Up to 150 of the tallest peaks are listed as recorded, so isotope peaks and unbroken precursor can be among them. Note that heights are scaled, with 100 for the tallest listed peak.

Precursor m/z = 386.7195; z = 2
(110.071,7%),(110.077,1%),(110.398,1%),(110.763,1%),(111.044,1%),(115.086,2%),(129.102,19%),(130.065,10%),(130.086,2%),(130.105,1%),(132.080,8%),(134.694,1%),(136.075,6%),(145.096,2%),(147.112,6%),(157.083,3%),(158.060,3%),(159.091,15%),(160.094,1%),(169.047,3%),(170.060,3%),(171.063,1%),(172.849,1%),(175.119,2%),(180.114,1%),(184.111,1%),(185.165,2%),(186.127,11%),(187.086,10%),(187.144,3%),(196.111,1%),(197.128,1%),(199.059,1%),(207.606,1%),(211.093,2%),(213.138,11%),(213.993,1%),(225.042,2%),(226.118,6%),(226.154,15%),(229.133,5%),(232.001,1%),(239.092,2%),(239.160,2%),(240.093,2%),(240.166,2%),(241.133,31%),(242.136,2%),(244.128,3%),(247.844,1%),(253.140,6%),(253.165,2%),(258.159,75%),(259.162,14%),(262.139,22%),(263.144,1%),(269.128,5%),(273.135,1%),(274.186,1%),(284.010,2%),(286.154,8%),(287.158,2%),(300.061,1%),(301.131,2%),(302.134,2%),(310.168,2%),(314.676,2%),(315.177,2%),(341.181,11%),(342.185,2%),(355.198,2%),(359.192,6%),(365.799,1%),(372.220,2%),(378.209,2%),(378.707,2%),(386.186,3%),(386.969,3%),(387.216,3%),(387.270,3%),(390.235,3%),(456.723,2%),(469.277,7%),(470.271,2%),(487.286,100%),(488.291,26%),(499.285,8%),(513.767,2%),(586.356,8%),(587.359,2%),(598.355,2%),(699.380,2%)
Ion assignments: 147.112 = y1 | 262.139 = y2 | 390.235 = y3 | 487.286 = y4 | 586.356 = y5 | 286.154 = b2 | 129.102 = y1-18 | 130.086 = y1-17 | 244.128 = y2-18 | 372.220 = y3-18 | 469.277 = y4-18 | 258.159 = a2 | 378.209 = p-17^2 | 197.128 = internal VP | 226.154 = internal PK | 341.181 = internal PKD | 159.091 = imm. W | 130.105 = y1-18 M+1 | 160.094 = imm. W M+1 | 259.162 = a2 M+1 | 263.144 = y2 M+1 | 287.158 = b2 M+1 | 342.185 = internal PKD M+1 | 378.707 = p-17^2 M+1 | 488.291 = y4 M+1 | 587.359 = y5 M+1
Candidate: WVPKDK, probability 99%
Calculated mass: 771.4279 Da
Error: -4.5 ppm
Taxon: Homo sapiens
Observed mass: 771.424 Da

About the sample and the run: Species of origin: Homo sapiens. Digestion was done with trypsin. The fragments were produced by HCD.